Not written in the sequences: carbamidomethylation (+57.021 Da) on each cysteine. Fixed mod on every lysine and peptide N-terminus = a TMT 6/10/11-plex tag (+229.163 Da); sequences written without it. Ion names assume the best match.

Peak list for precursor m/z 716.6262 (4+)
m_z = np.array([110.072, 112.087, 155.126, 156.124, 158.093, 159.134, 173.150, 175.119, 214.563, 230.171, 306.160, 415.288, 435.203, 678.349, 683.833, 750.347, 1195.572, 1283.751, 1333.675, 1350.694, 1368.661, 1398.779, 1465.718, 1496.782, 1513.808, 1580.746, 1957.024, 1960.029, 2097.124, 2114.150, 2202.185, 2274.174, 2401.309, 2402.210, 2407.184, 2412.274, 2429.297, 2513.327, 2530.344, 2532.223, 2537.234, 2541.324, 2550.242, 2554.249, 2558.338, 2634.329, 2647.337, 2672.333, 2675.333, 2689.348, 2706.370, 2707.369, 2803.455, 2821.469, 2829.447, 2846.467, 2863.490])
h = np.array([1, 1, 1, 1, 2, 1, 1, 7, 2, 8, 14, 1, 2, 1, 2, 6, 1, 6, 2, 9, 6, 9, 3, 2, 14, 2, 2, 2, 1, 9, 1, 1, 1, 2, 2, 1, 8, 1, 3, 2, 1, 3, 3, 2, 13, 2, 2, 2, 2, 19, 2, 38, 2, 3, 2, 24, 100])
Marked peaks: 175.12 y1 +R, 306.16 y2 +M, 435.20 y3 +E, 750.35 y6 +SVE, 1350.69 y9 +QKD, 1465.72 y10 +D, 1580.75 y11 +D, 2407.18 y16, 1283.75 b7, 1398.78 b8 +D, 1513.81 b9 +D, 2114.15 b12 +QKD, 2429.30 b15 +SVE, 2558.34 b16 +E, 158.09 y1-NH3, 1333.68 y9-NH3, 1496.78 b9-NH3, 2097.12 b12-NH3, 2412.27 b15-NH3, 2541.32 b16-NH3, 2672.33 b17-NH3, 2401.31 a15, 2530.34 a16, 2863.49 parent, 112.09 R-NH3 immonium, 230.17 tag ion
Leading candidate: ARPQEKDDDQKDSVEEMR (highly likely)
Mods: only the fixed ones | Calculated monoisotopic mass: 2862.4750 Da | Precursor mass error: +0.2 ppm | Share of listed intensity explained: 64% | Cleavages seen: 8 of 17 | Protein match: Probable ATP-dependent RNA helicase DHX37 (DHX37, Q8IY37) | Residues: 498-515 | Organism: Homo sapiens | Measured neutral mass: 2862.476 Da

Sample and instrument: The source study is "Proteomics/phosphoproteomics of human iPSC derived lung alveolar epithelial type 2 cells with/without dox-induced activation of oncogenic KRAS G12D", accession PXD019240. The specimen is from Homo sapiens. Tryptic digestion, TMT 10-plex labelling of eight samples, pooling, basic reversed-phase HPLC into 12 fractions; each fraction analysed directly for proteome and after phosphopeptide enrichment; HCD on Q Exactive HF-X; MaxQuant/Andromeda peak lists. The sample: strain: iPSC line with NKX2-1 GFP and SFTPC tdTomato reporters; material: iPSC-derived alveolar epithelial type 2 cells; genotype: doxycycline-inducible KRAS G12D in AAVS1; extract: whole proteome; tmt mix: doxycycline vs vehicle. Proteolysis: trypsin. Data acquired on Q Exactive HF-X. Note that fragments of known charge are reported as if singly charged.